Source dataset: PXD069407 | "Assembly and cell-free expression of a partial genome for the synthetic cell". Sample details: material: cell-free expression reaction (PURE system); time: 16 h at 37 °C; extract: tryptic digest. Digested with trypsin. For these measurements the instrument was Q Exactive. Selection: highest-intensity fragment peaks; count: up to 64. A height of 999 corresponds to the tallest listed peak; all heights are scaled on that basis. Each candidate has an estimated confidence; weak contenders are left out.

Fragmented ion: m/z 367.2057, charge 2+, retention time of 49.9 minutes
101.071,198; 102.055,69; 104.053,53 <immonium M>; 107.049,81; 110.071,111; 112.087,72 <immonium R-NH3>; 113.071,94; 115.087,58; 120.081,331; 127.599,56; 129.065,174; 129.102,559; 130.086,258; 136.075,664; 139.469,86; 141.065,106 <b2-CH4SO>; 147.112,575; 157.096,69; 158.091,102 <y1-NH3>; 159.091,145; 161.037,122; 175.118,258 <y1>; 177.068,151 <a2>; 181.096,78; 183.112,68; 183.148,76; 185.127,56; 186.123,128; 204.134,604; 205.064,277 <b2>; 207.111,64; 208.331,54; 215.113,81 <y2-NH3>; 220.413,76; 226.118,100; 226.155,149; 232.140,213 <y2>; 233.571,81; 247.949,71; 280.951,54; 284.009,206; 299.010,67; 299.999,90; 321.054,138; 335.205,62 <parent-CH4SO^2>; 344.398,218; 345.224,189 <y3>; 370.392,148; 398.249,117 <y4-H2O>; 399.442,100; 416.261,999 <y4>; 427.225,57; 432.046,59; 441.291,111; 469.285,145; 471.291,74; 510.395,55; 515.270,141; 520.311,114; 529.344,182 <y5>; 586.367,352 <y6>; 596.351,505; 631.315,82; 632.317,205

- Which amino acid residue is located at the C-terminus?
  The residue is arginine (R).

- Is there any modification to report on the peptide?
  Yes, oxidation on M1.

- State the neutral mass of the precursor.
  Taking the proton mass 1.00728 off the m/z and then multiplying by 2 gives 732.397 Da.

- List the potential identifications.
  M[+15.9949]GLALGR
Conf.: near certain
Other possibilities: none

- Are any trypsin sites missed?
  None were missed.

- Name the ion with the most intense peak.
  m/z 416.261 is due to y4, that is, the last 4 residues (ALGR), charge 1+.

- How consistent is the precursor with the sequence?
  The m/z should be 367.2049 in theory, so the error is +2.2 ppm.

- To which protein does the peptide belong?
  Elongation factor G (fusA, P0A6N0, Escherichia coli), residues 431 to 437.